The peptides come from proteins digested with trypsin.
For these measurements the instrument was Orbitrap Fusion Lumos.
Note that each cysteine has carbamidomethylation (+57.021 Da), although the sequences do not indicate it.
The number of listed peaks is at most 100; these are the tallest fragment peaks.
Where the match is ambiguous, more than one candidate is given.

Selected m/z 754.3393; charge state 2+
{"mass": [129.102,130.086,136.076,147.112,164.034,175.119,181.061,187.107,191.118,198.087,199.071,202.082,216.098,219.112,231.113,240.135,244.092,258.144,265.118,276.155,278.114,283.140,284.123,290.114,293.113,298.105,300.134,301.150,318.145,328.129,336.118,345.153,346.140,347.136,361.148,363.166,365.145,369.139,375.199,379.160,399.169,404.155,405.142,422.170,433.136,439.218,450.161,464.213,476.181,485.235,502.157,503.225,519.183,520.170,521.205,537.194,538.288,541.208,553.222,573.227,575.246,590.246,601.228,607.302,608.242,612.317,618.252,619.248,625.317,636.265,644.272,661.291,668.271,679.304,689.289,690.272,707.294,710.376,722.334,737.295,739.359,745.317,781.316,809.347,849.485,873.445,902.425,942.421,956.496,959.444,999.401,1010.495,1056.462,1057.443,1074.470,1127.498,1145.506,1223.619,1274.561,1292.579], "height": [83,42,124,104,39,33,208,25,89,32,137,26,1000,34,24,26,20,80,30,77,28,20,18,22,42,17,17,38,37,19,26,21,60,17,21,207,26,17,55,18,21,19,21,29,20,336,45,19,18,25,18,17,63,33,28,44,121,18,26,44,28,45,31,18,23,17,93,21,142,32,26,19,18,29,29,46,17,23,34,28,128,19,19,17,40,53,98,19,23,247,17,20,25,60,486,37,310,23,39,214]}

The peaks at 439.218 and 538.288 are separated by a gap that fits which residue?
Taking the difference yields 99.070, in agreement with valine (V), residue mass 99.068.

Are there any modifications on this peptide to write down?
Yes, this peptide has deamidation on N5.

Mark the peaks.
y(1) +K 147.11, y(2) +E 276.16, y(3) +Y 439.22, y(4) +V 538.29, y(5) +S 625.32, y(6) +N 739.36, y(7) +Y 902.43, y(8) +G 959.44, y(9) +N(deam) 1074.47, y(10) +A 1145.51, y(11) +F 1292.58, b(2) +SQ 216.10, b(3) +F 363.17, y(1)-H2O 129.10, y(1)-NH3 130.09, y(2)-H2O 258.14, y(5)-H2O 607.30, y(6)-NH3 722.33, y(8)-NH3 942.42, y(9)-H2O 1056.46, y(9)-NH3 1057.44, y(10)-H2O 1127.50, y(11)-H2O 1274.56, b(2)-H2O 198.09, b(2)-NH3 199.07, b(3)-H2O 345.15, b(3)-NH3 346.14, int(SV) 187.11, int(FA-CO) 191.12, int(NS) 202.08, int(FA) 219.11, int(AN(deam)G) 244.09, int(YE-CO) 265.12, int(YN) 278.11, int(NSV-H2O) 283.14, int(YE) 293.11, int(NSV) 301.15, int(N(deam)GY) 336.12, int(YNS-H2O) 347.14, int(YNS) 365.15, int(N(deam)GYN) 450.16, int(YNSV) 464.21, Y immonium 136.08

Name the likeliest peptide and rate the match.
- SQFAN(deam)GYNSVYEK, 0.99

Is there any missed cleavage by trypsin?
None.